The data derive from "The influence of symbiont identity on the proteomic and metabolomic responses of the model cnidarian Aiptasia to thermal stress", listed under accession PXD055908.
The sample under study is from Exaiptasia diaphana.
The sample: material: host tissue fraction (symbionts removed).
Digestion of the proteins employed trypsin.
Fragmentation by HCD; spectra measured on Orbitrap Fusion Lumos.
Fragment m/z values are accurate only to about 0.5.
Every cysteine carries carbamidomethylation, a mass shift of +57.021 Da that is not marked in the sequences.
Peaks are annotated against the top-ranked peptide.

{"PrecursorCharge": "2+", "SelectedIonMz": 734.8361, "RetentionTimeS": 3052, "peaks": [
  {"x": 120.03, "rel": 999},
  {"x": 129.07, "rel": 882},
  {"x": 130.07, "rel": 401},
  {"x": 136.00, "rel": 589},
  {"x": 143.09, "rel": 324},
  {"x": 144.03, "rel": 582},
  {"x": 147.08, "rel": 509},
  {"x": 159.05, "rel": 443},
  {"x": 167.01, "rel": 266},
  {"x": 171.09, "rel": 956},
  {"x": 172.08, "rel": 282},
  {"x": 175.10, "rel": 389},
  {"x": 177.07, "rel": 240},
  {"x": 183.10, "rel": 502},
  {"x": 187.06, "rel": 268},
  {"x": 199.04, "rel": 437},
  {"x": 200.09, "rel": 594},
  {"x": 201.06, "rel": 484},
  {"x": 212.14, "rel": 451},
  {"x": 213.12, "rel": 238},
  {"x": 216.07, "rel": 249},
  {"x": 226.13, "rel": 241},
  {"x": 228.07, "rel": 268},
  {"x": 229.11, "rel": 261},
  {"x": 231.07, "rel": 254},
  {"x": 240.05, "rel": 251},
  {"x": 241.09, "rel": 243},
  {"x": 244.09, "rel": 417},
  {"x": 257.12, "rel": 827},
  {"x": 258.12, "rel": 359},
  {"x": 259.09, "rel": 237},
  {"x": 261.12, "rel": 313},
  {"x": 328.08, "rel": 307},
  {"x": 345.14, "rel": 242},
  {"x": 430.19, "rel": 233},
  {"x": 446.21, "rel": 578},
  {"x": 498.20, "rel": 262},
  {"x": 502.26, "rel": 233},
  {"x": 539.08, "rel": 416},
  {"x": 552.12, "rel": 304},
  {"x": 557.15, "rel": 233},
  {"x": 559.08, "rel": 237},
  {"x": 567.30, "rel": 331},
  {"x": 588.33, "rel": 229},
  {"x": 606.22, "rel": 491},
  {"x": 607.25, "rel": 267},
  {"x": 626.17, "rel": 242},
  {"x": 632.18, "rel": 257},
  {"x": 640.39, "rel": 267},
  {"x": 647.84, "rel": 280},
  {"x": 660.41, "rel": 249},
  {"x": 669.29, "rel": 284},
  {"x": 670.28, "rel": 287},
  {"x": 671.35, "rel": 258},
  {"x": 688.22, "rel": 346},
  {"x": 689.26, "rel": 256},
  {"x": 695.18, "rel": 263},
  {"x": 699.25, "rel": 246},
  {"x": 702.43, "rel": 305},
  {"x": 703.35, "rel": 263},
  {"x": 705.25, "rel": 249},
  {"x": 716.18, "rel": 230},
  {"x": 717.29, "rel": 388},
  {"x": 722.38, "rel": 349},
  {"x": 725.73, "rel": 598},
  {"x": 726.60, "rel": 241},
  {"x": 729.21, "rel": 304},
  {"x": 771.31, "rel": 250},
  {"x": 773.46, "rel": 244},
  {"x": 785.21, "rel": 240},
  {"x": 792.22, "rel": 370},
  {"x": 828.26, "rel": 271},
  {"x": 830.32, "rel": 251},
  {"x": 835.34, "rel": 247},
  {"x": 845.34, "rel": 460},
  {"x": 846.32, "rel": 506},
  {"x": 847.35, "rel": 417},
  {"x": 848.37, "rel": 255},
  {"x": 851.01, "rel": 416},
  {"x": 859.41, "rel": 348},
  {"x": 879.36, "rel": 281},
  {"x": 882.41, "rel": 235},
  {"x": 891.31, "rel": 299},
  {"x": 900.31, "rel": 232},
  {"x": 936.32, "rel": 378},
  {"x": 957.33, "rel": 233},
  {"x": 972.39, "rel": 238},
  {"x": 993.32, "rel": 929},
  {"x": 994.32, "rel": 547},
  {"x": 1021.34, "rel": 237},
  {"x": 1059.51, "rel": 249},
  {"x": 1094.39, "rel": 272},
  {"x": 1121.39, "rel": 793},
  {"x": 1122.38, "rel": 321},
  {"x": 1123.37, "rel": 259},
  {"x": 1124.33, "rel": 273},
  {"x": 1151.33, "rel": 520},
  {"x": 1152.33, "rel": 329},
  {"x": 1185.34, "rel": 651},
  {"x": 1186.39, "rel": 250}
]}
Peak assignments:
| m/z | ion |
|---|---|
| 147.08 | y1 |
| 261.12 | y2 |
| 446.21 | y4 |
| 606.22 | y5 |
| 792.22 | y6 |
| 879.36 | y7 |
| 936.32 | y8 |
| 993.32 | y9 |
| 1094.39 | y10 |
| 1151.33 | y11 |
| 171.09 | b2 |
| 129.07 | y1-H2O |
| 845.34 | b9-H2O |
| 143.09 | a2 |
| 835.34 | a9 |
| 725.73 | precursor-H2O 2+ |
| 120.03 | F immonium |
| 159.05 | W immonium |
| 994.32 | y9 isotope |
| 1152.33 | y11 isotope |
Possible sequences:
1) IGFGTGGSWCGQNK (prob. 99%)
Modifications: only the fixed ones
Theoretical neutral mass: 1467.6565 Da
Cleavages seen: 11 of 13
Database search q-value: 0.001
From protein: Fibrinogen C-terminal domain-containing protein (A0A913XS20)
Residues: 269-282
Taxon: Exaiptasia diaphana
Precursor neutral mass: 1467.658 Da